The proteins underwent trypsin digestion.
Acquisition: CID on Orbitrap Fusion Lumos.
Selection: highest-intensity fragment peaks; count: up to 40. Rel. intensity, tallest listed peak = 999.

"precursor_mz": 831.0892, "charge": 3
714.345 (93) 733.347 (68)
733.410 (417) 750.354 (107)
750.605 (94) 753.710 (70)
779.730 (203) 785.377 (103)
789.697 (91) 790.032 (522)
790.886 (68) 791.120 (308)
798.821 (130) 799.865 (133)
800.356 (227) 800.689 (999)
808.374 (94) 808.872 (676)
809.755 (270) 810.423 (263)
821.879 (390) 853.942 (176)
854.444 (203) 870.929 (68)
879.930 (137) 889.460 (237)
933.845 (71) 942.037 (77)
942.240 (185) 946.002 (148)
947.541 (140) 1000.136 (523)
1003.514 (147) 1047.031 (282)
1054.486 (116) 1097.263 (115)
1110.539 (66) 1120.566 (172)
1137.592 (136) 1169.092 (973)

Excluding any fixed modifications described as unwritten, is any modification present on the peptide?
Yes. Modification list: oxidation on M10.

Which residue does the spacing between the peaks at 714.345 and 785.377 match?
The observed gap, 71.032, agrees with the residue mass of alanine (A), 71.037.

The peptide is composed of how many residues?
It has 22 residues.

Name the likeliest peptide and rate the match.
GPPFSDLASM(+15.99)QHFITLPHVQPR, very high, 98%

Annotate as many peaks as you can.
b7: 714.345
y6: 733.410
y20+++: 779.730
b8: 785.377
p-CH4SO+++: 809.755
y13++: 810.423
y14++: 853.942
y14++ M+1: 854.444
b16-H2O++: 870.929
b16++: 879.930
y15++: 889.460
y16++: 946.002
y8: 947.541
y17++: 1003.514
y18++: 1047.031
b20++: 1110.539
y19++: 1120.566
y20++: 1169.092